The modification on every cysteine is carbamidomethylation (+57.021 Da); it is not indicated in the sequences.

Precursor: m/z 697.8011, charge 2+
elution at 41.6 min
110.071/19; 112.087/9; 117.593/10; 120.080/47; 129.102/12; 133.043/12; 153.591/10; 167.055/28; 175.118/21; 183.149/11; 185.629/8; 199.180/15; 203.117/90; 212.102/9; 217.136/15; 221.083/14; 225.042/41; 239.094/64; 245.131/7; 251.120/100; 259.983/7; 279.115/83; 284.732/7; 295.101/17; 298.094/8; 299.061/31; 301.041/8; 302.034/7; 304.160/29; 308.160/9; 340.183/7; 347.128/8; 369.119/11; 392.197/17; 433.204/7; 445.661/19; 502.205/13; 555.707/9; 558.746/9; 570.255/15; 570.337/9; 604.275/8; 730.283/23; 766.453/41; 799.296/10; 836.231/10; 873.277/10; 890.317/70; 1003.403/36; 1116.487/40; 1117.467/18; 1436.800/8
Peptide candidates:
1) FMLLCCHEER (99%)
Elemental formula: C58H91N17O17S3
Matched intensity: 52%
Cleavages seen: 8 of 9
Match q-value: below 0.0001
Source protein: YCII-related domain-containing protein (NITMOv2_0940, A0A0K2G928)
Organism: Nitrospira moscoviensis
Precursor neutral mass: 1393.588 Da
Residues the ladder does not order: F1-M2
Explained peaks:
110.071/19 Imm-H; 112.087/9 Imm-R-NH3; 117.593/10 ?; 120.080/47 Imm-F; 129.102/12 ?; 133.043/12 Imm-C(cam); 153.591/10 ?; 167.055/28 ?; 175.118/21 y1; 183.149/11 ?; 185.629/8 ?; 199.180/15 ?; 203.117/90 ?; 212.102/9 ?; 217.136/15 internal ML-CO; 221.083/14 ?; 225.042/41 ?; 239.094/64 ?; 245.131/7 internal ML; 251.120/100 a2; 259.983/7 ?; 279.115/83 b2; 284.732/7 ?; 295.101/17 ?; 298.094/8 internal CH; 299.061/31 ?; 301.041/8 ?; 302.034/7 ?; 304.160/29 y2; 308.160/9 ?; 340.183/7 ?; 347.128/8 ?; 369.119/11 ?; 392.197/17 b3; 433.204/7 y3; 445.661/19 y6(2+); 502.205/13 y7(2+); 555.707/9 ?; 558.746/9 y8(2+); 570.255/15 y4; 570.337/9 ?; 604.275/8 ?; 730.283/23 y5; 766.453/41 ?; 799.296/10 ?; 836.231/10 ?; 873.277/10 ?; 890.317/70 y6; 1003.403/36 y7; 1116.487/40 y8; 1117.467/18 ?; 1436.800/8 ?

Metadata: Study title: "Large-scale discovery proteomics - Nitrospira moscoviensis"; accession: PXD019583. The analysed material came from Nitrospira moscoviensis. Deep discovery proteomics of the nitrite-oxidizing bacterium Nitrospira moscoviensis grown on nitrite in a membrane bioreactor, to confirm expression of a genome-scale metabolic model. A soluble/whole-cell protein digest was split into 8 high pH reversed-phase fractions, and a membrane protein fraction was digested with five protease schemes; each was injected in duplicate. The sample: run type: fraction series; strain: M-1; genome: NZ_CP011801.1; material: cells; medium: NOB mineral salts medium with nitrite; setting: membrane bioreactor, steady state; extract: soluble protein fraction, high pH reversed-phase fractionated; fraction: high pH fraction 6. The digestion used trypsin. Measured on Q Exactive.